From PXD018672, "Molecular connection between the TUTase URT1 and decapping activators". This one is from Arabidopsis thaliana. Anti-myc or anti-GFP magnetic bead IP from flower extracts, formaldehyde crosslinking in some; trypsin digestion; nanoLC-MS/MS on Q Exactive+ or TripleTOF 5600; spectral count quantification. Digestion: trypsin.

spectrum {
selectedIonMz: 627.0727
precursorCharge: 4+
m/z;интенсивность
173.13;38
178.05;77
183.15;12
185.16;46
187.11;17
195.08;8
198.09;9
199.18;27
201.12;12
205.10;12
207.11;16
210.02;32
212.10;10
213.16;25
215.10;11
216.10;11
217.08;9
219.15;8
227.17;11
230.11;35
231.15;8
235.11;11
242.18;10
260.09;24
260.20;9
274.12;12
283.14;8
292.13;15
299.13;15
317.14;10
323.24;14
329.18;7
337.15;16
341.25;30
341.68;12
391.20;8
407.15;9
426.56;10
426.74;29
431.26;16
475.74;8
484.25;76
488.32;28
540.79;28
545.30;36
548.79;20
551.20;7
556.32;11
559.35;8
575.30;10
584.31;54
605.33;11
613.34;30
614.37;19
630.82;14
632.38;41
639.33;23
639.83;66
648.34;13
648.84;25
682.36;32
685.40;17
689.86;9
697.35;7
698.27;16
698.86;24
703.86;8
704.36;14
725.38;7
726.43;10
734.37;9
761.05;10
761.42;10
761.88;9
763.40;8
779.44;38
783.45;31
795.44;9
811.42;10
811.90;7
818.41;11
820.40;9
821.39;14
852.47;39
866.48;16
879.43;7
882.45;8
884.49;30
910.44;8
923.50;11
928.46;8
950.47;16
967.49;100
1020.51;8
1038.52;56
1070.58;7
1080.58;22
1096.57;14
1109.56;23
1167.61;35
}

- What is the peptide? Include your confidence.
  KLVFGSFSGDATQSLN[Deamidated]GLHNGNLK - 0.99

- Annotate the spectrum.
  int(SL-CO)	173.13
int(LV-CO)	185.16
int(QS-H2O)	198.09
int(SL)	201.12
int(FG)	205.10
int(SF-CO)	207.11
int(TQ-H2O)	212.10
int(LV)	213.16
int(QS)	216.10
int(TQ)	230.11
int(SF)	235.11
b2	242.18
int(SGD)	260.09
y2	260.20
int(FGS-H2O)	274.12
int(FGS)	292.13
int(TQS-H2O)	299.13
int(TQS)	317.14
b3-H2O	323.24
int(QSL)	329.18
b3	341.25
y6++	341.68
int(VFGS)	391.20
int(FSGD)	407.15
y8++	426.74
y4	431.26
y9-NH3++	475.74
y9++	484.25
b4	488.32
y10++	540.79
y5	545.30
y11-H2O++	575.30
y11++	584.31
b6-H2O	614.37
b6	632.38
y12-H2O++	639.33
y12-NH3++	639.83
y12++	648.34
y6	682.36
y13-H2O++	689.86
y13++	698.86
y14-H2O++	725.38
y14++	734.37
b7	779.44
y7	795.44
y16++	820.40
y8	852.47
b8	866.48
b9	923.50
y9-NH3	950.47
y9	967.49
b10-H2O	1020.51
b10	1038.52
y10	1080.58
b11	1109.56
y11	1167.61

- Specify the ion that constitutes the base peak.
  At m/z 967.49 the ion is y9, which denotes the last 9 residues (NGLHNGNLK), charge 1+.

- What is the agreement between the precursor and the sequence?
  Theoretical m/z = 627.0738, thus error = -1.7 ppm.

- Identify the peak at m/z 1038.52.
  m/z 1038.52 represents b10, namely the first 10 residues (KLVFGSFSGD), charge 1+.

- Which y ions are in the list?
  y2, y4, y5, y6, y7, y8, y9, y10, y11, y12, y13, y14 and y16.